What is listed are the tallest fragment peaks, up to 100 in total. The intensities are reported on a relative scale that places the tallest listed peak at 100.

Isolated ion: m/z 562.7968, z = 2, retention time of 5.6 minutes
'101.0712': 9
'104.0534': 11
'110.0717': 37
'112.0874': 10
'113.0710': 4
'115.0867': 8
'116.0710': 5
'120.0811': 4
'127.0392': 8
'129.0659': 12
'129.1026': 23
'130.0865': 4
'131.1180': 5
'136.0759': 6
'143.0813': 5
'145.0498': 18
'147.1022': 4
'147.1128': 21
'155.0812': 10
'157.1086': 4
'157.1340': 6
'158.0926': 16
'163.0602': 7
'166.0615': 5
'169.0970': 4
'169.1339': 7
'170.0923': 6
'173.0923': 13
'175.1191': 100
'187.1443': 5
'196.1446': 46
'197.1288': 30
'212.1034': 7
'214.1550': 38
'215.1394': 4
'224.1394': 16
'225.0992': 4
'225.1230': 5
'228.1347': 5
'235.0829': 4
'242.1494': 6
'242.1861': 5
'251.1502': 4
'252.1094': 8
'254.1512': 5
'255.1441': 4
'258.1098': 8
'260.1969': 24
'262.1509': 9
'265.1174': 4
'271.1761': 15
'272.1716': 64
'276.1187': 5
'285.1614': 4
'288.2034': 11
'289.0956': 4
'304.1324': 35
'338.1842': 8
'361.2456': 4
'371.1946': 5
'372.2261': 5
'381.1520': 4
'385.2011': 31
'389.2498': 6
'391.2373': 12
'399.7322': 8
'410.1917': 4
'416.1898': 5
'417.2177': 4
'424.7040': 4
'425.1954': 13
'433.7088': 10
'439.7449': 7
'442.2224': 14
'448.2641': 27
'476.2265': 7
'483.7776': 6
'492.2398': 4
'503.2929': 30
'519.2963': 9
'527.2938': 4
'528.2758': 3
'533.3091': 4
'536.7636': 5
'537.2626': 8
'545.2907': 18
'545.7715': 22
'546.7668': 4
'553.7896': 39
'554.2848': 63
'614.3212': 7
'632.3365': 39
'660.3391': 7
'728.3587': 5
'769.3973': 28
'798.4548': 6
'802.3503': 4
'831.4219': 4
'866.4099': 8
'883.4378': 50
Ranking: {"QINHENTLR": 0.99}
PTMs: none | Formula: C46H77N17O16 | Matched intensity: 51% | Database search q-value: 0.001 | Peptide ends: one end was not made by the enzyme | Order not fixed by the main ion series: Q1-I2
Fragment ions:
101.0712,a_1+
110.0717,Imm-H
112.0874,Imm-R-NH3
157.1086,y_1-H2O+
158.0926,y_1-NH3+
175.1191,y_1+
187.1443,internal-TL-CO
197.1288,internal-TL-H2O
214.1550,a_2+
215.1394,internal-TL
224.1394,b_2-H2O+
225.1230,b_2-NH3+
228.1347,internal-IN
242.1494,b_2+
252.1094,internal-NH
271.1761,y_2-NH3+
288.2034,y_2+
338.1842,b_3-H2O+
372.2261,y_3-NH3+
381.1520,internal-NHE
385.2011,y_6++
389.2498,y_3+
410.1917,b_7-H2O++
433.7088,y_7-NH3++
442.2224,y_7++
476.2265,b_4-NH3+
503.2929,y_4+
553.7896,precursor-H2O++
554.2848,precursor-NH3++
614.3212,y_5-H2O+
632.3365,y_5+
769.3973,y_6+
866.4099,y_7-NH3+
883.4378,y_7+

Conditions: Sample species: Chlamydomonas reinhardtii. Sample conditions: strain: 21gr (CC-1690, mt+); genotype: wild type; material: cilia. The peptides come from proteins digested with trypsin. Spectra from Q Exactive HF, fragmentation method HCD.